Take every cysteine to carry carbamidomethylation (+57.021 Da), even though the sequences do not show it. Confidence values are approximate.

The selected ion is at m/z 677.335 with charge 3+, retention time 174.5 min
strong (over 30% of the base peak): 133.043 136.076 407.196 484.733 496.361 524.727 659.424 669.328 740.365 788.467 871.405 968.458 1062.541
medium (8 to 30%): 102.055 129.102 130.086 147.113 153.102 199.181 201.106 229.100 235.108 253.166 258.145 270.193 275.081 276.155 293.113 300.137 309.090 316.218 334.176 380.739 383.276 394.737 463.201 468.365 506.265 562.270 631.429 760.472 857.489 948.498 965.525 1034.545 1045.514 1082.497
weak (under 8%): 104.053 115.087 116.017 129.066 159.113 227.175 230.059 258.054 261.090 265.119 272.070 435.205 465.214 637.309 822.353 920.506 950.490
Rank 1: LRLLYECNPMAYVMEK (near certain, 99%)
Calculated mass: 2028.9835 Da
Intensity explained: 87%
Protein: Fructose-1,6-bisphosphatase 1 (FBP1, P09467)
Protein positions: 276-291
Observed mass: 2028.983 Da
Order not shown by the fragments: L1-R2
Ion assignments: y8 (968.46); y6 (740.37); imm(Y) (136.08); y8^2+ (484.73); b6 (788.47); b8 (1062.54); b4 (496.36); b5 (659.42); imm(C(cam)) (133.04); y3 (407.20); y7 (871.41); y5 (669.33); y4 (506.27); y1 (147.11); internal-PM-CO (201.11); b7 (948.50); imm(E) (102.06); y2 (276.16); internal-CN (275.08); internal-PM (229.10); internal-PMA (300.14); y2-H2O (258.15); b8-NH3 (1045.51); b2-NH3 (253.17); y1-H2O (129.10); internal-PMAYV (562.27); internal-PMAY (463.20); a8 (1034.55); internal-AYV (334.18); b6^2+ (394.74); y1-NH3 (130.09); b2 (270.19); a6 (760.47); internal-YE (293.11); a5 (631.43); internal-AY (235.11); internal-LL-CO (199.18); a4 (468.37); b3 (383.28); y9 (1082.50); b10-NH3^2+ (637.31); imm(M) (104.05); a7 (920.51); internal-ME (261.09); internal-MAYV (465.21); internal-LL (227.18); internal-YE-CO (265.12)

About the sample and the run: This sample is of Homo sapiens origin. Proteins were cut into peptides with trypsin. Which fragmentation method? HCD.